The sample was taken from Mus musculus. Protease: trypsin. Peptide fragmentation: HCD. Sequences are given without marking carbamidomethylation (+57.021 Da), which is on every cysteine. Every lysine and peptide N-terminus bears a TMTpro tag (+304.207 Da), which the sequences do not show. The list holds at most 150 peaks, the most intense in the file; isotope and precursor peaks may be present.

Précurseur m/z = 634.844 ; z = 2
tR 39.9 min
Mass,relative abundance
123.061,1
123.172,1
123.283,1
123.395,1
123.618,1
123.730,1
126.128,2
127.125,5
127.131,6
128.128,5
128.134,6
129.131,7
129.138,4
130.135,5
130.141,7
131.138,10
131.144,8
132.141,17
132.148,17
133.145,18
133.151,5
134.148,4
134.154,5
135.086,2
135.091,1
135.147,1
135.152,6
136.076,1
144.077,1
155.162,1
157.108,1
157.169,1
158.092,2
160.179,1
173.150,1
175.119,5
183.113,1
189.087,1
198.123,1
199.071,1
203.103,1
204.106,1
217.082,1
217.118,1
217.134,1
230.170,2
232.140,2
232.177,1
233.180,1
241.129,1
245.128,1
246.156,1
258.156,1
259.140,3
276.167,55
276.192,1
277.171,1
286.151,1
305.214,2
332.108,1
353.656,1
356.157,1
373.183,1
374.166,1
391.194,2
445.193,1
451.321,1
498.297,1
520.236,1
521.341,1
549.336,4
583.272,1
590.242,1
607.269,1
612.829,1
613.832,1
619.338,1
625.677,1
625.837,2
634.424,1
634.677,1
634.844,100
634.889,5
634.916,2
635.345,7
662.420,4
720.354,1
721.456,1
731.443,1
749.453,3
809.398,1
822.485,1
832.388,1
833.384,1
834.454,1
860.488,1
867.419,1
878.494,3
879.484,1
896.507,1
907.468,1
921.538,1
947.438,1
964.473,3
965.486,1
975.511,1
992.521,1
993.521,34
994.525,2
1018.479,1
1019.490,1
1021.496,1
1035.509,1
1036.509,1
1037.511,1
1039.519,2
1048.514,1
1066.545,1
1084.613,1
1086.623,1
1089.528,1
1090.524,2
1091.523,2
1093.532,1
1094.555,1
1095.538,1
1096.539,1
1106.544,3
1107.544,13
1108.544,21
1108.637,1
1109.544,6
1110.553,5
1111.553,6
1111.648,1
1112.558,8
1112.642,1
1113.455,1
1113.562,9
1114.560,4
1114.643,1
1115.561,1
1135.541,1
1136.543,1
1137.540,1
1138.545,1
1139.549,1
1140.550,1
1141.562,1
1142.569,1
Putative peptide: PFLSEDTR, 99%
Calculated mass: 1267.6733 Da
Backbone bonds with an ion: 7 of 7
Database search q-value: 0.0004
Matched peaks: 634.844 is prec(2+); 276.167 is y2; 993.521 is b6; 133.145 is reporter ion; 132.148 is reporter ion; 132.141 is reporter ion; 131.138 is reporter ion; 131.144 is reporter ion; 129.131 is reporter ion; 130.141 is reporter ion; 635.345 is prec(2+) 13C; 135.152 is reporter ion; 128.134 is reporter ion; 127.131 is reporter ion; 128.128 is reporter ion; 133.151 is reporter ion; 130.135 is reporter ion; 175.119 is y1; 127.125 is reporter ion; 134.154 is reporter ion; 662.420 is b3; 129.138 is reporter ion; 134.148 is reporter ion; 549.336 is b2; 259.140 is y2-17; 749.453 is b4; 878.494 is b5; 305.214 is whole tag; 391.194 is y3; 126.128 is reporter ion; 158.092 is y1-17; 994.525 is b6 13C; 625.837 is prec-18(2+); 521.341 is a2; 867.419 is y7; 277.171 is y2 13C; 720.354 is y6; 607.269 is y5; 731.443 is b4-18; 258.156 is y2-18; 975.511 is b6-18; 217.082 is int(SE); 332.108 is int(SED); 374.166 is y3-17; 860.488 is b5-18; 520.236 is y4; 135.147 is reporter ion; 373.183 is y3-18; 445.193 is int(LSED); 590.242 is y5-17; 199.071 is int(SE-18); 157.108 is y1-18; 721.456 is a4; 189.087 is int(SE-28)